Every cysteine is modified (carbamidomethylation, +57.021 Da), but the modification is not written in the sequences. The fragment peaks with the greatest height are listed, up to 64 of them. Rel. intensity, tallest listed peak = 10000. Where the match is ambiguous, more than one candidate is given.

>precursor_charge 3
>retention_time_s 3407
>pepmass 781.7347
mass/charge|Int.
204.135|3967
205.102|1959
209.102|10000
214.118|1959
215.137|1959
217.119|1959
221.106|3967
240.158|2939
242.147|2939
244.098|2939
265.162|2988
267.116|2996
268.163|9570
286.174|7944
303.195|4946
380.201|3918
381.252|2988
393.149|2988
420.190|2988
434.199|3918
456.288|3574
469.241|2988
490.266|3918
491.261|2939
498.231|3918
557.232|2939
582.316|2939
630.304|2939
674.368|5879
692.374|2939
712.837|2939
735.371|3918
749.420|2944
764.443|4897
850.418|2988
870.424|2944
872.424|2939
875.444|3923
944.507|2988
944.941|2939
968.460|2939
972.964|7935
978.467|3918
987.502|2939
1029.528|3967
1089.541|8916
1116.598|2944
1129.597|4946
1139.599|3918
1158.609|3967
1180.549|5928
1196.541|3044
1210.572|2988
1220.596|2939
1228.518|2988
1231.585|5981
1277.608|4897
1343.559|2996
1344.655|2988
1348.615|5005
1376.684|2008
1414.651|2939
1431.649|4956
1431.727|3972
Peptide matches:
- LATLGGSQALSLDEHTGNFQVGK (probable, 90%)
Chemical formula: C101H163N29O35
Theoretical neutral mass: 2342.1866 Da
Precursor error: -1.9 ppm
Explained intensity: 27%
Bond coverage: 9 of 22
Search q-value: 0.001
Matched peaks:
| m/z | ion |
|---|---|
| 268.16 | b_3-H2O |
| 286.17 | b_3 |
| 972.96 | y_19++ |
| 1231.59 | y_11 |
| 204.14 | y_2 |
| 1029.53 | y_20++ |
| 456.29 | b_5 |
| 381.25 | b_4-H2O |
| 420.19 | TGNF internal |
| 1344.66 | y_12 |
| 582.32 | b_7-H2O |
| 692.37 | y_6 |
| 872.42 | y_16++ |
| 987.50 | y_9 |
| 1414.65 | y_13-NH3 |

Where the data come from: The sample originates from Oncorhynchus mykiss. Experimental condition: material: posterior intestinal mucosa; treatment: Yersinia ruckeri biotype 2 (A7959-11) bath exposure; time: 3 days post exposure; extract: FASP tryptic digest. Proteolysis: trypsin. Measured on TripleTOF 5600.